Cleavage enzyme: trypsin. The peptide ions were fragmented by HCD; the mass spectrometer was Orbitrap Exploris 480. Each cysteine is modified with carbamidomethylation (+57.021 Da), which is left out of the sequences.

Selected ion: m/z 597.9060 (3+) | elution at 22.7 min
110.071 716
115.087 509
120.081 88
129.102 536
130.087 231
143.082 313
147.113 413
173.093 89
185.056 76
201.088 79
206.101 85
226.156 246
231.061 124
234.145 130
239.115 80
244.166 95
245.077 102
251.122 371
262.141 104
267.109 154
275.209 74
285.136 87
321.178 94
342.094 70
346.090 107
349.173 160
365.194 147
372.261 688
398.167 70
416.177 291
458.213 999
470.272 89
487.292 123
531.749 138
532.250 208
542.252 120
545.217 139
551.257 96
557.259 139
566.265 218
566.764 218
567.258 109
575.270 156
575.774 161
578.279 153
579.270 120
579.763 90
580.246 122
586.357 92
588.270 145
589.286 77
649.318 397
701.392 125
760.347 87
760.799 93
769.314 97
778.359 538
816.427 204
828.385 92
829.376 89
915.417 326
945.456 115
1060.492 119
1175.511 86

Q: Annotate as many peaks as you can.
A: y(3) (372.261); y(1)-H2O (129.102); a(2) (115.087); y(1) (147.113); b(2) (143.082); y(1)-NH3 (130.087); y(6) (701.392); y(4) (487.292); y(9) (1060.492); y(8) (945.456); int(DDD) (346.090); y(13)^2 (760.799); y(5) (586.357); y(10) (1175.511); y(2) (275.209)

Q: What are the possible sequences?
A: AAEDDDDDEDDVDPKK (99%)
Likely interfering peptide: MFHEATQSDK, charge 2, m/z 597.27; its peaks: y(2) (262.141); y(3) (349.173); b(3) (416.177); b(4) (545.217); y(5) (578.279); y(6) (649.318); y(7) (778.359); y(8) (915.417)